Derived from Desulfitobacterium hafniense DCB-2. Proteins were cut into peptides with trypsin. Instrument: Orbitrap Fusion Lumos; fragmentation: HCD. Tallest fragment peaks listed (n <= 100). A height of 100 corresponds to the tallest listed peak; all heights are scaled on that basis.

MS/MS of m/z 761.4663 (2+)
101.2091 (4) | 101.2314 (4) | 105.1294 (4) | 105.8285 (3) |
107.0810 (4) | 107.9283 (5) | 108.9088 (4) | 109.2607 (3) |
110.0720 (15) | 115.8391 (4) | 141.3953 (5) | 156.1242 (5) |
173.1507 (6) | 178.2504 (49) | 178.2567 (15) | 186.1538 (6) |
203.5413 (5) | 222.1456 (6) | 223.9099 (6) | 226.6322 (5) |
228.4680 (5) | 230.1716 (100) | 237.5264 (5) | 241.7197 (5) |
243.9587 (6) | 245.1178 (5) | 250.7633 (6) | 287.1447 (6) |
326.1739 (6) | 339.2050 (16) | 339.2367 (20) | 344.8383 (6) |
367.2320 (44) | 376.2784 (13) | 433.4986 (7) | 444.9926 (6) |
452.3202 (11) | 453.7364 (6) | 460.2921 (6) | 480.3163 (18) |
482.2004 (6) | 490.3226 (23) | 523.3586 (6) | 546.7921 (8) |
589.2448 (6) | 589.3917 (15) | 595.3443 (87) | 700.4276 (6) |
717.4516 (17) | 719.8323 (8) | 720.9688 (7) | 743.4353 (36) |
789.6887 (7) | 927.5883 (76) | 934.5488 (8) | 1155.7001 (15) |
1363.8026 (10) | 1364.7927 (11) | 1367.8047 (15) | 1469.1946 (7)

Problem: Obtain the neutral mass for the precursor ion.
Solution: 1520.918 Da, obtained as 2 × (m/z − 1.00728).

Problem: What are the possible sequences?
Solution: (tmt)-HLDPIQVNK(tmt)
Confidence: secure

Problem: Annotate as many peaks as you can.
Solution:
110.0720,immonium H
230.1716,whole tag
326.1739,int(LDP)
339.2050,int(PIQ)
339.2367,a1
367.2320,b1
376.2784,y1
452.3202,a2
480.3163,b2
490.3226,y2
589.3917,y3
595.3443,b3
700.4276,y4-NH3
717.4516,y4
927.5883,y6
1155.7001,y8

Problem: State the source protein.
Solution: Band 7 protein (Dhaf_0815, B8FWZ2), residues 106 to 114.

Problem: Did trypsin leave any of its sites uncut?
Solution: Missed sites: 0.

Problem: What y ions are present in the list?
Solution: y1, y2, y3, y4, y6 and y8.

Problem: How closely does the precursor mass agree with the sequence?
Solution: The expected m/z is 761.4613, making the error +6.6 ppm.